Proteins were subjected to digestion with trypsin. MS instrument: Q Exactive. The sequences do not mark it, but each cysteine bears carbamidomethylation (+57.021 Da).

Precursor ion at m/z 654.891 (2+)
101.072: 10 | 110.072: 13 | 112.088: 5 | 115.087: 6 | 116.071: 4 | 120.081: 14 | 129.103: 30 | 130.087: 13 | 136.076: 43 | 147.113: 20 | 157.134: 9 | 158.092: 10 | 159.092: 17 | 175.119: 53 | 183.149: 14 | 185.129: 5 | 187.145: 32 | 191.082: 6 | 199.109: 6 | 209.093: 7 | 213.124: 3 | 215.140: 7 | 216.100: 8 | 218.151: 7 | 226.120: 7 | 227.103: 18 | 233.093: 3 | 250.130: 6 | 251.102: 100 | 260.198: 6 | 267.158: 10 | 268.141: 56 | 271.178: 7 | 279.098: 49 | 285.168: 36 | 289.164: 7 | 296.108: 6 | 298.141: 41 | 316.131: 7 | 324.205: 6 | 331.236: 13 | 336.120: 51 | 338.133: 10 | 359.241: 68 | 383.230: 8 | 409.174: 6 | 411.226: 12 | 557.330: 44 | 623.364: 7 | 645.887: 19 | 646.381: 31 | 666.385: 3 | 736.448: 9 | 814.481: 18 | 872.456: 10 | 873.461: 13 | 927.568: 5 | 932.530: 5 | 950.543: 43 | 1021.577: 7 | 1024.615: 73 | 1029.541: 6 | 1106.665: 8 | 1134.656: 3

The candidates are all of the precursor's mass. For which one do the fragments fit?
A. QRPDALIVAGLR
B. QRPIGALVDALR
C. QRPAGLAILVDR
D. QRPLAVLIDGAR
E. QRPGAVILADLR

Final answer: B, QRPIGALVDALR. Match counts for b and y ions: 6 for A, 11 for B, 6 for C, 6 for D and 6 for E.

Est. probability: 99%
Peak annotations: y1 175.119, y3 359.241, y8 814.481, y9 927.568, y10 1024.615, b2 285.168, b6 623.364, b7 736.448, b9 950.543, b10 1021.577, b11 1134.656, y1-NH3 158.092, y2-NH3 271.178, b2-H2O 267.158, b2-NH3 268.141, b9-H2O 932.530, a1 101.072, a11 1106.665, prec-H2O^2 645.887, prec-NH3^2 646.381, imm(R-NH3) 112.088